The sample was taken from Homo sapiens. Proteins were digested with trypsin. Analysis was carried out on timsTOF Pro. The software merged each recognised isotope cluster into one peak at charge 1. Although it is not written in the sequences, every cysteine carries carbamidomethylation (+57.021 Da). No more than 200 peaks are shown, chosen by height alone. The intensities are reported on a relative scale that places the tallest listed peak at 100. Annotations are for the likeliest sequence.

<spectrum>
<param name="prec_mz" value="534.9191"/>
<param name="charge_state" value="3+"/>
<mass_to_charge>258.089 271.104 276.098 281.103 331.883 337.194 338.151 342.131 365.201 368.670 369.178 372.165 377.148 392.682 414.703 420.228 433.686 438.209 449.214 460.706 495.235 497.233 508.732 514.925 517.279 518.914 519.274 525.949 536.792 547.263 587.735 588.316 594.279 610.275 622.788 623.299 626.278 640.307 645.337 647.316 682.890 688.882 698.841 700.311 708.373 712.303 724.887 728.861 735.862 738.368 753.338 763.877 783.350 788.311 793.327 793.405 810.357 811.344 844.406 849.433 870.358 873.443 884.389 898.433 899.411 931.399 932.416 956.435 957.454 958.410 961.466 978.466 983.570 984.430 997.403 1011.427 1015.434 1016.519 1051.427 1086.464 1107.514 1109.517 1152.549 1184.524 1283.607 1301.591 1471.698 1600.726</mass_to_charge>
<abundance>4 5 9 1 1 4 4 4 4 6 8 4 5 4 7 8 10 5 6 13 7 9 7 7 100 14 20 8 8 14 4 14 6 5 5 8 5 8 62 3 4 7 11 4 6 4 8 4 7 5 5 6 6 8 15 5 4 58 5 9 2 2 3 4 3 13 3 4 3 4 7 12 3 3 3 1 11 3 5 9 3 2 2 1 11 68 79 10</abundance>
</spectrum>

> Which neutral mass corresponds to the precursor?
It is 1601.735 Da, since (m/z − 1.00728) × 3 gives that value.

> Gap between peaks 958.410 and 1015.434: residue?
The gap amounts to 57.024; the matching residue is glycine (G) at residue mass 57.021.

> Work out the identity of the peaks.
258.09 (int. PC), 420.23 (y3+), 517.28 (y4+), 588.32 (y5+), 622.79 (y11++), 645.34 (y6+), 698.84 (y13-H2O++), 783.35 (a8+), 793.33 (b8-H2O+), 811.34 (b8+), 849.43 (y8+), 958.41 (b9+), 978.47 (y9+), 1015.43 (b10+), 1086.46 (b11+), 1107.51 (y10+), 1301.59 (y12+), 1471.70 (y14+)

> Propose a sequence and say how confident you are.
1. MGLGHEQ[Deamidated]GFGAPCLK, probability 98%

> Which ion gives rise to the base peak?
Ion y4+ is the peak at m/z 517.279: the last 4 residues (PCLK), charge 1+.

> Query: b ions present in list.
b8, b9, b10 and b11.

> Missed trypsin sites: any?
It has none.

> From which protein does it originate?
Testin (TES, Q9UGI8), residues 10 to 24.